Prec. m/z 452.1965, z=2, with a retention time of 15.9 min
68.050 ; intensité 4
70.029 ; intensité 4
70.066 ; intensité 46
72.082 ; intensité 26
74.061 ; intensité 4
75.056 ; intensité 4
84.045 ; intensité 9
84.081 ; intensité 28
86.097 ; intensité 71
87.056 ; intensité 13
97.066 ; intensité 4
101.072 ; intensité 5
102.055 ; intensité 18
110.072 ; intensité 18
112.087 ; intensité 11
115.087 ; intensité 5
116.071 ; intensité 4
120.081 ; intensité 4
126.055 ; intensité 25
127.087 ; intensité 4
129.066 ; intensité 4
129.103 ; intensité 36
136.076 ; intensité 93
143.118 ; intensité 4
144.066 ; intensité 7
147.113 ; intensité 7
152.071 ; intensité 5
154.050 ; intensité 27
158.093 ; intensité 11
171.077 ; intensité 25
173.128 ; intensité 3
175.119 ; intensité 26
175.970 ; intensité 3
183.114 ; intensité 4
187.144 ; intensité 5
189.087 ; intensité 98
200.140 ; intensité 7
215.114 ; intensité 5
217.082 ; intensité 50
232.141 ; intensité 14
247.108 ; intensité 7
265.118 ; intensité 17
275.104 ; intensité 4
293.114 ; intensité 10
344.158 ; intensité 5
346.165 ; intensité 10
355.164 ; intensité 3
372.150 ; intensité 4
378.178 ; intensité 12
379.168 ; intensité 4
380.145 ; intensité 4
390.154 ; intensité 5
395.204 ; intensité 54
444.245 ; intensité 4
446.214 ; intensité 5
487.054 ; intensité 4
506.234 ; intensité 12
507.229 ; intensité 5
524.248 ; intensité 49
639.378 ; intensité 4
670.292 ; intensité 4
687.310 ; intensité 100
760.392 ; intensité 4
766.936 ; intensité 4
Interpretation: SEYEYGR
Confidence in the match: 99%
Also possible: none found
Formula: C39H54N10O15; Error: +1.6 ppm; Backbone bonds with an ion: 5 of 6; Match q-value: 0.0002; Species: Anaerostipes caccae; Measured neutral mass: 902.378 Da; Order taken from the database: S1-E2
Fragment annotation: {"E-H2O immonium": 84.045, "E immonium": 102.055, "R-NH3 immonium": 112.087, "Y immonium": 136.076, "y1-NH3": 158.093, "y1": 175.119, "a2": 189.087, "y2-NH3": 215.114, "b2": 217.082, "y2": 232.141, "internal EY-CO": 265.118, "internal EY-H2O": 275.104, "internal EY": 293.114, "y5 2+": 344.158, "y3-NH3": 378.178, "b3": 380.145, "y3": 395.204, "y4-H2O": 506.234, "y4": 524.248, "y5": 687.310}

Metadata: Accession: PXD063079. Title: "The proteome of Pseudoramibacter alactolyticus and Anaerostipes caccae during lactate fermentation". Species in the dataset: Anaerostipes caccae and Pseudoramibacter alactolyticus. Sample details: material: cells; time: mid-exponential phase. The peptides come from proteins digested with trypsin. Setup: Q Exactive, HCD.